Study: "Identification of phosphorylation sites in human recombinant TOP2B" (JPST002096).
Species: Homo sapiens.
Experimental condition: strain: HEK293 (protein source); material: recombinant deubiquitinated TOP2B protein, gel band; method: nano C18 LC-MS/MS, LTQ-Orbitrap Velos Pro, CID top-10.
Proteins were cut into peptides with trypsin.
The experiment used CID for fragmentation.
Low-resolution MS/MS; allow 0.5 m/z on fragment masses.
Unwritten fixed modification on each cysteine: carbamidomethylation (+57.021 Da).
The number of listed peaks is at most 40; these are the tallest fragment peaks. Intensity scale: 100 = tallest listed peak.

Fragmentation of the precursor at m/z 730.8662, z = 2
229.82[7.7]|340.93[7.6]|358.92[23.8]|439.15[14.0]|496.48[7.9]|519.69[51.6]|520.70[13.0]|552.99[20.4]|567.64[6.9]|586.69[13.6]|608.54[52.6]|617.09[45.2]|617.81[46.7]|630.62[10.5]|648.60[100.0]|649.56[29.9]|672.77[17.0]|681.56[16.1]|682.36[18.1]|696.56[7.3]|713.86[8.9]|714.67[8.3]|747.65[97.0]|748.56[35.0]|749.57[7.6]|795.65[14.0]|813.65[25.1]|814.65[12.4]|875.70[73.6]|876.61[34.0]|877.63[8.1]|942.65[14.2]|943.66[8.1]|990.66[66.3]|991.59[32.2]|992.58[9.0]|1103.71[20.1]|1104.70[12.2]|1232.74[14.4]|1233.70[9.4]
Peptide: VEELDKVESQER
Confidence: 99%
Lower-ranked matches: none
Modified residues: none
Molecular formula: C60H101N17O25
Calculated mass: 1459.7155 Da
Precursor mass error: +1.6 ppm
Intensity explained: 76%
Backbone bonds with an ion: 8 of 11
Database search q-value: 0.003
Organism: Homo sapiens
Observed mass: 1459.718 Da
Cleavage: one end was not made by the enzyme
Stretches of unproven order: S9-R12
Fragment annotation: y4 (519.69) | y4 iso1 (520.70) | b5 (586.69) | y10(2+) (617.09) | y5-18 (630.62) | y5 (648.60) | y5 iso1 (649.56) | y11-18(2+) (672.77) | y11(2+) (681.56) | b6-18 (696.56) | y6 (747.65) | y6 iso1 (748.56) | b7-18 (795.65) | b7 (813.65) | b7 iso1 (814.65) | y7 (875.70) | y7 iso1 (876.61) | b8 (942.65) | b8 iso1 (943.66) | y8 (990.66) | y8 iso1 (991.59) | y9 (1103.71) | y9 iso1 (1104.70) | y10 (1232.74) | y10 iso1 (1233.70)